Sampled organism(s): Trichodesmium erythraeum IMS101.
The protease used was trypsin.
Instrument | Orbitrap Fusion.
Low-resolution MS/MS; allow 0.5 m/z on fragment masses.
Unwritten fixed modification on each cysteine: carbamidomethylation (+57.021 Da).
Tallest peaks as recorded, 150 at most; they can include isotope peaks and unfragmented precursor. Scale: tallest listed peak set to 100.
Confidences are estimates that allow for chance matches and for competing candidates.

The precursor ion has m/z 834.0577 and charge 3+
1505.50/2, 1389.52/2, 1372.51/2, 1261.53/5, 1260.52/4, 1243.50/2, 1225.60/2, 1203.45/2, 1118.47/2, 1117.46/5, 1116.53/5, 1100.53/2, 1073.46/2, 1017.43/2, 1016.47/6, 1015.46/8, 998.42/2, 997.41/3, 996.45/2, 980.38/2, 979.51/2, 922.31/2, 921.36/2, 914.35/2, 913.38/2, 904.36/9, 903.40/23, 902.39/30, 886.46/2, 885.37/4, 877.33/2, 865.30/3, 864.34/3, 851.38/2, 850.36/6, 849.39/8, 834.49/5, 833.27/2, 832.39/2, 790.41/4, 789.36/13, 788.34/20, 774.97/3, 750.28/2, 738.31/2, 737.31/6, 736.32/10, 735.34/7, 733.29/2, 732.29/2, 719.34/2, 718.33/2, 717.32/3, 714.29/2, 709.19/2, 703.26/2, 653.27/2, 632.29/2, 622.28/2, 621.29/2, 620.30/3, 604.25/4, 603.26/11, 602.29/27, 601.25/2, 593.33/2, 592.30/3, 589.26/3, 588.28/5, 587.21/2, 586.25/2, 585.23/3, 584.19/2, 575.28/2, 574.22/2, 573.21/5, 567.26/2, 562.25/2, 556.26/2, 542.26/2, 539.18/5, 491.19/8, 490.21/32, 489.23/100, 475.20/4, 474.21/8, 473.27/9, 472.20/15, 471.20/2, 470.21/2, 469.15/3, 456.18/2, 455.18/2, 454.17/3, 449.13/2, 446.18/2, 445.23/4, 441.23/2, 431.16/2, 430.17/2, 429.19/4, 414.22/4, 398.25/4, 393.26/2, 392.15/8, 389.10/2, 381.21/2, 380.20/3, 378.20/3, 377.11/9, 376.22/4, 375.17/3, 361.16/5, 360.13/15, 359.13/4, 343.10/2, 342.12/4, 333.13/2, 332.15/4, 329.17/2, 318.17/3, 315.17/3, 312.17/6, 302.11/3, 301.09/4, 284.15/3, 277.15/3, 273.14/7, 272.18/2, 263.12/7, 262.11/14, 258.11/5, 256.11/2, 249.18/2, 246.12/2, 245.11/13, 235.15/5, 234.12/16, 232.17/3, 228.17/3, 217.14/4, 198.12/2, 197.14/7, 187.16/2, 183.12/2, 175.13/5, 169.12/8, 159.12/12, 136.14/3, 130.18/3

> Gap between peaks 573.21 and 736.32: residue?
A gap of 163.11 fits tyrosine (Y), residue mass 163.06.

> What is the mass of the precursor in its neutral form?
With 1.00728 as the proton mass, (m/z − 1.00728) × 3 = 2499.151 Da.

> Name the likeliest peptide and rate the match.
  NFDPVYLFDEGSTINWIPCGR [almost certain, 99%]

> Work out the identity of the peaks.
136.14 is immonium Y, 159.12 is immonium W, 175.13 is y1, 232.17 is y2, 234.12 is a2, 245.11 is b2-NH3 or y4++, 262.11 is b2, 359.13 is b3-H2O, 360.13 is b3-NH3, 361.16 is b3-NH3 isotope, 377.11 is b3, 378.20 is b3 isotope, 392.15 is y3, 393.26 is y3 isotope, 472.20 is y4-NH3, 489.23 is y4, 490.21 is y4 isotope, 573.21 is b5, 574.22 is b5 isotope, 585.23 is y5-NH3, 602.29 is y5, 603.26 is y5 isotope, 736.32 is b6, 737.31 is b6 isotope, 788.34 is y6, 789.36 is y6 isotope, 849.39 is b7, 885.37 is y7-NH3, 886.46 is y7-NH3 isotope, 902.39 is y7, 996.45 is b8, 1015.46 is y8, 1016.47 is y8 isotope, 1116.53 is y9, 1260.52 is y11

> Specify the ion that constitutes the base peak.
m/z 489.23 is due to y4, that is, the last 4 residues (PCGR), charge 1+.

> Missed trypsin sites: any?
No.

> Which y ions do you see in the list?
y1, y2, y3, y4, y5, y6, y7, y8, y9 and y11.